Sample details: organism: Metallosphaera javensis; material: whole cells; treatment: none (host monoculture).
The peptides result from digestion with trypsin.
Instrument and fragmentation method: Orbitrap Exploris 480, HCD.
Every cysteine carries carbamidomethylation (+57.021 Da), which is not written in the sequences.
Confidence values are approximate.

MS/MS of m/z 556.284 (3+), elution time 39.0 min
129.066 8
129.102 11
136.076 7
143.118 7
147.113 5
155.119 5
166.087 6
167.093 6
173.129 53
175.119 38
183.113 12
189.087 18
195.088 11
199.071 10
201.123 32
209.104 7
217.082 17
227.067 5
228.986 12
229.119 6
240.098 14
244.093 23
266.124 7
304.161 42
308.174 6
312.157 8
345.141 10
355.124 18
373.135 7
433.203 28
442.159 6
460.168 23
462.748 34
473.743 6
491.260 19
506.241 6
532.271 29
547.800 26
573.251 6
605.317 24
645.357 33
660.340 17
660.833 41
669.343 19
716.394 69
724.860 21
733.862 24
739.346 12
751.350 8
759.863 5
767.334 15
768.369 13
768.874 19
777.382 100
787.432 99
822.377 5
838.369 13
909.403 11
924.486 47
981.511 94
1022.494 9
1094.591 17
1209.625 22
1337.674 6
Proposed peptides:
  ISEQDLGHAALVEER, 99%
Molecular formula: C70H115N21O26
Calculated mass: 1665.8322 Da
Intensity explained: 87%
Order not shown by the fragments: none
Labelled peaks:
129.066 8 none
129.102 11 none
136.076 7 none
143.118 7 none
147.113 5 none
155.119 5 none
166.087 6 none
167.093 6 internal-GH-CO
173.129 53 a2
175.119 38 y1
183.113 12 b2-H2O
189.087 18 internal-SE-CO
195.088 11 internal-GH
199.071 10 internal-SE-H2O
201.123 32 b2
209.104 7 internal-HA
217.082 17 internal-SE
227.067 5 none
228.986 12 none
229.119 6 internal-DL
240.098 14 none
244.093 23 internal-QD
266.124 7 internal-GHA
304.161 42 y2
308.174 6 internal-LGH
312.157 8 b3-H2O
345.141 10 internal-SEQ
355.124 18 internal-EQD-H2O
373.135 7 internal-EQD
433.203 28 y3
442.159 6 none
460.168 23 internal-SEQD
462.748 34 y8^2+
473.743 6 none
491.260 19 y9^2+
506.241 6 none
532.271 29 y4
547.800 26 y10^2+
573.251 6 b5
605.317 24 y11^2+
645.357 33 y5
660.340 17 y12-H2O^2+
660.833 41 y12-NH3^2+
669.343 19 y12^2+
716.394 69 y6
724.860 21 y13-H2O^2+
733.862 24 y13^2+
739.346 12 none
751.350 8 none
759.863 5 none
767.334 15 none
768.369 13 y14-H2O^2+
768.874 19 y14-NH3^2+
777.382 100 y14^2+
787.432 99 y7
822.377 5 none
838.369 13 none
909.403 11 none
924.486 47 y8
981.511 94 y9
1022.494 9 b10
1094.591 17 y10
1209.625 22 y11
1337.674 6 y12